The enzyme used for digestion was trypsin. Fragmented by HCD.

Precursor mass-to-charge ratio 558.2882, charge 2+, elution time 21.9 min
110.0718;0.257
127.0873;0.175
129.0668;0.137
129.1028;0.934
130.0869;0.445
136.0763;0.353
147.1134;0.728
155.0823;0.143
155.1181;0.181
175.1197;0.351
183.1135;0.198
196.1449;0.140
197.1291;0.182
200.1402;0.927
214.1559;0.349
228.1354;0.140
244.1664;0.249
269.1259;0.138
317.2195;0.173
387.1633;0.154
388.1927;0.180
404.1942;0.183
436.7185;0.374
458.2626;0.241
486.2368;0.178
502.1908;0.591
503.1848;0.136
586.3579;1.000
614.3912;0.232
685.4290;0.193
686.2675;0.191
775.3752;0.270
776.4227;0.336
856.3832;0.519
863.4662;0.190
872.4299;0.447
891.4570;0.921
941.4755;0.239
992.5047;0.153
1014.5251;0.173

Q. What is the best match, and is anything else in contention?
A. DRDDPSLGLK - 0.99

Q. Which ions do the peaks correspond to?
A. 129.1028 -> y1-H2O, 130.0869 -> y1-NH3, 147.1134 -> y1, 317.2195 -> y3, 387.1633 -> b3, 502.1908 -> b4, 614.3912 -> y6, 856.3832 -> b8